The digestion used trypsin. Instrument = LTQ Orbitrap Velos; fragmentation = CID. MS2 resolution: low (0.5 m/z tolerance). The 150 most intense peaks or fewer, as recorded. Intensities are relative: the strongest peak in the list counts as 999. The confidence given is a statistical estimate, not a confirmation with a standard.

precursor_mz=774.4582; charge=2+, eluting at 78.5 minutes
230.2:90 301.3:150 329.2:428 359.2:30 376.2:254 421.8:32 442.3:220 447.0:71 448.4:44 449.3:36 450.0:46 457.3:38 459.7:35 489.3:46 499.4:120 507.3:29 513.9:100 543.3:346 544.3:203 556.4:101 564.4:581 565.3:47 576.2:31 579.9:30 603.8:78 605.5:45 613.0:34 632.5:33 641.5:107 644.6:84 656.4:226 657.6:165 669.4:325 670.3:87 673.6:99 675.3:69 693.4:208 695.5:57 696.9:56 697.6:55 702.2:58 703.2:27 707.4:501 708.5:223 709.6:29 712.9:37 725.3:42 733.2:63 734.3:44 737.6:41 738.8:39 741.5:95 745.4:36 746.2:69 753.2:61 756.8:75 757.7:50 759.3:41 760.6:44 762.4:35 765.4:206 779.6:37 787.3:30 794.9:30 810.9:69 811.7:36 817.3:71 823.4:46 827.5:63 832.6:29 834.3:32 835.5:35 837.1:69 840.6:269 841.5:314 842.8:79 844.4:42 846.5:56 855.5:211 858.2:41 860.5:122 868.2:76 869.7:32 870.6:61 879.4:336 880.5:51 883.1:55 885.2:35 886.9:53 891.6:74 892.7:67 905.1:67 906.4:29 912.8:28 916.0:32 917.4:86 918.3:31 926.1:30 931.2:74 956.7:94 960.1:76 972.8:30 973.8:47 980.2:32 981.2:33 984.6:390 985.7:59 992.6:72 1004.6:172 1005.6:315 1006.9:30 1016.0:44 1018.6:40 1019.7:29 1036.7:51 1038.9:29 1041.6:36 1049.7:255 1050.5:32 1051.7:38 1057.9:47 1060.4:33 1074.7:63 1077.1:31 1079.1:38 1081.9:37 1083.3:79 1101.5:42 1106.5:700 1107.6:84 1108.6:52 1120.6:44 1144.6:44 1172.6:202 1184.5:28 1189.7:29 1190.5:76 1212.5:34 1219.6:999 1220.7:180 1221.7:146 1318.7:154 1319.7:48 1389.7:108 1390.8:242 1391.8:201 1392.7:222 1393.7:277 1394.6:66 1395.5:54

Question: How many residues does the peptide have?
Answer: 10 residues long.

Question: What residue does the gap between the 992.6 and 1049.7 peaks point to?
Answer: The residue mass of glycine (G) is 57.0, which matches the gap of 57.1.

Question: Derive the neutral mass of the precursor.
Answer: Using (m/z − 1.00728) × 2, the mass is 1546.902 Da.

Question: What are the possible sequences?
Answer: [TMT6plex]-VLGGLWEGMK[TMT6plex] (confidence 0.99)

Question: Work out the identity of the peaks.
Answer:
- y1, 376.2
- y2, 507.3
- y3, 564.4
- y4, 693.4
- y5, 879.4
- y6, 992.6
- y7, 1049.7
- y8, 1106.5
- y9, 1219.6
- b1, 329.2
- b2, 442.3
- b3, 499.4
- b4, 556.4
- b5, 669.4
- b6, 855.5
- b7, 984.6
- b8, 1041.6
- b9, 1172.6
- y1-NH3, 359.2
- y2-H2O, 489.3
- y4-H2O, 675.3
- a1, 301.3
- a5, 641.5
- precursor-H2O++, 765.4
- y3 iso1, 565.3
- b5 iso1, 670.3
- y5 iso1, 880.5
- b7 iso1, 985.7
- y7 iso1, 1050.5
- y8 iso1, 1107.6
- y9 iso1, 1220.7